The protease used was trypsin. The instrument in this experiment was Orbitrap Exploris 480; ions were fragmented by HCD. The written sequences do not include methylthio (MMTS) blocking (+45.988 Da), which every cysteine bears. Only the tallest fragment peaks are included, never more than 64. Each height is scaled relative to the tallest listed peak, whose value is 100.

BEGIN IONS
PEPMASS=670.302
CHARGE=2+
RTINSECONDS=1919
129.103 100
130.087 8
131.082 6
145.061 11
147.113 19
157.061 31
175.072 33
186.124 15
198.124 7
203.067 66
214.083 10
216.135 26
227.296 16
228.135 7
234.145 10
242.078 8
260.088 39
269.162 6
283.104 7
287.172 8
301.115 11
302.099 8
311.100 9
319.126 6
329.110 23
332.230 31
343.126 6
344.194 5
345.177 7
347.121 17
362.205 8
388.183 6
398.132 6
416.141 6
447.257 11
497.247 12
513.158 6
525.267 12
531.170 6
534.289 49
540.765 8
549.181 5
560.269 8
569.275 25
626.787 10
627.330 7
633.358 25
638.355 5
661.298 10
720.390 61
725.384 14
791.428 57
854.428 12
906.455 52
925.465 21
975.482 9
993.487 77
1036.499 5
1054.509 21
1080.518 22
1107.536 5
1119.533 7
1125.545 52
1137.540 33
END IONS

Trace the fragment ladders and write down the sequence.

The uncharged mass of the precursor at m/z 670.302 (2+) is 1338.589 Da.

y ladder from the C-terminus, baseline water + proton = 19.018:
y1 147.113: +128.095 = K
y3 332.230: +185.117 = tentatively G + K, order unknown
y4 447.257: +115.027 = D
y5 534.289: +87.032 = S
y6 633.358: +99.069 = V
y7 720.390: +87.032 = S
y8 791.428: +71.038 = A
y9 906.455: +115.027 = D
y10 993.487: +87.032 = S
y11 1080.518: +87.031 = S
y12 1137.540: +57.022 = G
End of the y ladder to MH+: 202.06 = tentatively D + S, order unknown

b series, read from the N-terminus, beginning at a proton (1.007):
b2 203.067: +202.060 = tentatively A + M, or D + S, order unknown
b3 260.088: +57.021 = G
b4 347.121: +87.033 = S
b6 549.181: +202.060 = tentatively A + M, or D + S, order unknown

What the steps support is {202.060}GSSDASVSD{185.117}K; they leave the rest open.

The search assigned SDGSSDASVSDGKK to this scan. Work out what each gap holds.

SD weighs 202.059, for the gap of 202.060.
GK weighs 185.116, for the gap of 185.117.
Calculated mass 1338.590 Da; observed 1338.589 Da.

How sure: firm
Assignments:
- y1-H2O, 129.103
- y1-NH3, 130.087
- internal-GS, 145.061
- y1, 147.113
- a2, 175.072
- internal-GK, 186.124
- b2, 203.067
- b3-H2O, 242.078
- b3, 260.088
- a4, 319.126
- b4-H2O, 329.110
- y3, 332.230
- internal-ASVS, 345.177
- b4, 347.121
- internal-SDGK, 388.183
- b5-H2O, 416.141
- y4, 447.257
- y10^2, 497.247
- b6-H2O, 531.170
- y5, 534.289
- y11^2, 540.765
- b6, 549.181
- y12-H2O^2, 560.269
- y12^2, 569.275
- y13^2, 626.787
- y6, 633.358
- prec-H2O^2, 661.298
- y7, 720.390
- y8, 791.428
- y9, 906.455
- y10-H2O, 975.482
- y10, 993.487
- y11, 1080.518
- y12-H2O, 1119.533
- y12, 1137.540